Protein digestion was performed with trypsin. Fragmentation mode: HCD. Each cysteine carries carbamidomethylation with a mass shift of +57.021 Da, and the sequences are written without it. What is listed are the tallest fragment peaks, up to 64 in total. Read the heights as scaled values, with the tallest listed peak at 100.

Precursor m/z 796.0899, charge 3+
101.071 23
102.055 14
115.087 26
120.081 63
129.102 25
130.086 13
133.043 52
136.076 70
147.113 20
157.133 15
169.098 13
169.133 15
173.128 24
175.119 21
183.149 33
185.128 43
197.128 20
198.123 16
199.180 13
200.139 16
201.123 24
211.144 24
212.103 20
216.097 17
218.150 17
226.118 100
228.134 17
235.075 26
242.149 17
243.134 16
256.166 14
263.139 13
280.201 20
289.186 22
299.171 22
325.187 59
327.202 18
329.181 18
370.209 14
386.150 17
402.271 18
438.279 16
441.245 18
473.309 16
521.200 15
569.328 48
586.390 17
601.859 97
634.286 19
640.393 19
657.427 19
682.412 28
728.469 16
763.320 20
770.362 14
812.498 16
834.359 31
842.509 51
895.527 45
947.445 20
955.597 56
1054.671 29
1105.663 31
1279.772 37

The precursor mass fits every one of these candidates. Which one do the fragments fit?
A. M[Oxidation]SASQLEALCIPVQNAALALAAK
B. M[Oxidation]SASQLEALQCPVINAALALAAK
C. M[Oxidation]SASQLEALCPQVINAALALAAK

Answer: C (M[Oxidation]SASQLEALCPQVINAALALAAK).

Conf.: very strong
Assignments: y1 at 147.11; y2 at 218.15; y3 at 289.19; y4 at 402.27; y5 at 473.31; y6 at 586.39; y7 at 657.43; y8 at 728.47; y9 at 842.51; y10 at 955.60; y11 at 1054.67; y13 at 1279.77; y13(2+) at 640.39; b2 at 235.08; b5 at 521.20; b6 at 634.29; b7 at 763.32; b8 at 834.36; b9 at 947.45; y1-H2O at 129.10; y1-NH3 at 130.09; y2-H2O at 200.14; y2-NH3 at 201.12; b8-CH4SO at 770.36; internal AAL at 256.17; internal INA at 299.17; internal PQV at 325.19; internal VIN at 327.20; internal SQL at 329.18; internal INAA at 370.21; internal CPQ at 386.15; imm. Q at 101.07; imm. E at 102.06; imm. C(cam) at 133.04